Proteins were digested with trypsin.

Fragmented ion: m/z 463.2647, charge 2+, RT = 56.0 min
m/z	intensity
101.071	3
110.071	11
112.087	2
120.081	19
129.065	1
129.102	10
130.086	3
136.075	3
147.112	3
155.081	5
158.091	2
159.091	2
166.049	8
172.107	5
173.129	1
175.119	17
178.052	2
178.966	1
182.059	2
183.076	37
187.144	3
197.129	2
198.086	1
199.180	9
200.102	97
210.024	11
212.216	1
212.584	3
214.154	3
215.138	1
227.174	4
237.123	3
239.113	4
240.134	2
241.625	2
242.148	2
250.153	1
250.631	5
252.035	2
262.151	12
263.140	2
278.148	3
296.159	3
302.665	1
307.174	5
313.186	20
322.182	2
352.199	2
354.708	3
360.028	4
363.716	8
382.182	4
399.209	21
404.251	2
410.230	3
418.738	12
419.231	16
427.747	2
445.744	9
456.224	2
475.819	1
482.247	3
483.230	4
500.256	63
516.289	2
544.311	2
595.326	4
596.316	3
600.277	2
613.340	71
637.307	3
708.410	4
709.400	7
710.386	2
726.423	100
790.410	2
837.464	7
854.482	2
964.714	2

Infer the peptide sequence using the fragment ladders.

Precursor record: m/z 463.2647 | charge 2+ | neutral mass 924.515 Da.

y ladder, read from the C-terminal end, beginning with water plus a proton (19.018):
y1 175.119: +156.101 = R
y2 262.151: +87.032 = S
y3 399.209: +137.058 = H
y4 500.256: +101.047 = T
y5 613.340: +113.084 = L/I
y6 726.423: +113.083 = L/I
y7 854.482: +128.059 = Q
From the end of the y ladder to the whole peptide (MH+): 71.04 = A

From a start of one proton (1.007), the b ions read from the N-terminal end:
b2 200.102: +199.095 = maybe A + Q; order not shown
b3 313.186: +113.084 = L/I

Match = AQLLTHSR, mass (calc.) = 924.514 Da. Note that the steps do not separate L from I.

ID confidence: high, 99%
Ion assignments:
* 175.119 = y1
* 262.151 = y2
* 399.209 = y3
* 500.256 = y4
* 250.631 = y4^2+
* 613.340 = y5
* 307.174 = y5^2+
* 726.423 = y6
* 363.716 = y6^2+
* 854.482 = y7
* 427.747 = y7^2+
* 200.102 = b2
* 313.186 = b3
* 158.091 = y1-NH3
* 382.182 = y3-NH3
* 482.247 = y4-H2O
* 483.230 = y4-NH3
* 241.625 = y4-H2O^2+
* 595.326 = y5-H2O
* 596.316 = y5-NH3
* 708.410 = y6-H2O
* 709.400 = y6-NH3
* 354.708 = y6-H2O^2+
* 837.464 = y7-NH3
* 418.738 = y7-H2O^2+
* 419.231 = y7-NH3^2+
* 183.076 = b2-NH3
* 296.159 = b3-NH3
* 172.107 = a2
* 187.144 = internal-LT-CO
* 197.129 = internal-LT-H2O
* 199.180 = internal-LL-CO
* 214.154 = internal-QL-CO
* 215.138 = internal-LT
* 227.174 = internal-LL
* 239.113 = internal-TH
* 242.148 = internal-QL
* 352.199 = internal-LTH
* 101.071 = immonium Q
* 110.071 = immonium H
* 112.087 = immonium R-NH3